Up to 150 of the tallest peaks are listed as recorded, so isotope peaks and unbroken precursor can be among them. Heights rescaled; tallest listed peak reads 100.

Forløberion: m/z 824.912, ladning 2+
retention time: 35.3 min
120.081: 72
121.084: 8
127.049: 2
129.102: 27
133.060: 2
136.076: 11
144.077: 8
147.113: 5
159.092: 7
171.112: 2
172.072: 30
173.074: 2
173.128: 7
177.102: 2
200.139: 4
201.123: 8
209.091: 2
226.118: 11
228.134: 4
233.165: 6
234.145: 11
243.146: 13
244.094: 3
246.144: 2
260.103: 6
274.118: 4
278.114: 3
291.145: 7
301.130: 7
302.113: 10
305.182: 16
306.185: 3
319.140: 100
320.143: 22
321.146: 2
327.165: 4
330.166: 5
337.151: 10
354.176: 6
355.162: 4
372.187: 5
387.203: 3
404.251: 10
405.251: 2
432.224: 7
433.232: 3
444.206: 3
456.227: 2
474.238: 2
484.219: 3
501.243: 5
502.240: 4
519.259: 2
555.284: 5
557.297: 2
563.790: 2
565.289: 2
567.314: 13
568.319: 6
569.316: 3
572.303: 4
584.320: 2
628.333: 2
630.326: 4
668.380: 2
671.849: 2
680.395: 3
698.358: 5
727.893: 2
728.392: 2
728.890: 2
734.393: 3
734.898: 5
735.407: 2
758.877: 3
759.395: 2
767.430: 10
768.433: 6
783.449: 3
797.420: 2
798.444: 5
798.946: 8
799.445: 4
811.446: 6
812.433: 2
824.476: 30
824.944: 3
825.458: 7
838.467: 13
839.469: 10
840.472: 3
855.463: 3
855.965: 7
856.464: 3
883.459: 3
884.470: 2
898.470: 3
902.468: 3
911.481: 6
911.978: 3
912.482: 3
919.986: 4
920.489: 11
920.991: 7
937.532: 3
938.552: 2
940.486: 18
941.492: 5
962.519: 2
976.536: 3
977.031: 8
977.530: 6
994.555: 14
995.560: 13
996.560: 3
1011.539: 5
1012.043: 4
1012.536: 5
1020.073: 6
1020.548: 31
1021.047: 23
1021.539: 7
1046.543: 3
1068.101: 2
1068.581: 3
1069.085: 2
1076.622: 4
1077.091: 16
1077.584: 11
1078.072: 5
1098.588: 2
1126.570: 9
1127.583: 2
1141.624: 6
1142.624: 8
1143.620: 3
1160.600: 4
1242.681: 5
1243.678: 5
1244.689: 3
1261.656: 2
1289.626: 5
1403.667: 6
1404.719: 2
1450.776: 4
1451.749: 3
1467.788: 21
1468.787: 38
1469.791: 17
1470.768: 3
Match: RANLENIEWYNLN 0.90
PTMs: none; Molecular formula: C73H109N21O23; Monoisotopic mass: 1647.8005 Da; Matched intensity: 9%; Cleavages seen: 8 of 12; Protein match: Monoheme cytochrome c, putative (Celly_3001, F0RCT6); Location: 148-160; Observed mass: 1647.809 Da; Residues the ladder does not order: R1-E5
Peak labels:
  133.060 y1
  136.076 immonium Y
  159.092 immonium W
  228.134 y2-H2O
  246.144 y2
  563.790 b9²⁺
  584.320 b5
  698.358 b6
  758.877 b12²⁺
  783.449 a7
  811.446 b7
  912.482 a8
  940.486 b8
  941.492 b8 M+1
  1126.570 b9
  1127.583 b9 M+1
  1289.626 b10
  1403.667 b11
Likely also present: NGFISIENKPQTFGVASIYVASK, charge 3, m/z 824.11; its peaks: y1 147.113, b2 172.072, y2 234.145, y3 305.182, b3 319.140, y4 404.251, b4 432.224, b5 519.259, y5 567.314, y6 680.395, y7 767.430, y8 838.467, y9 937.532, y10 994.555, y11 1141.624, y14 1467.788

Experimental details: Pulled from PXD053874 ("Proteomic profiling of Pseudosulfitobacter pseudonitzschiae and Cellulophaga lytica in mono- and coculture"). The study covers Cellulophaga lytica and Pseudosulfitobacter pseudonitzschiae. Recorded for this sample: material: cells from agar colonies; medium: RMAR agar (1.2% agar). enzyme=trypsin. Peptides were fragmented with HCD and the spectra were recorded on Orbitrap Exploris 480.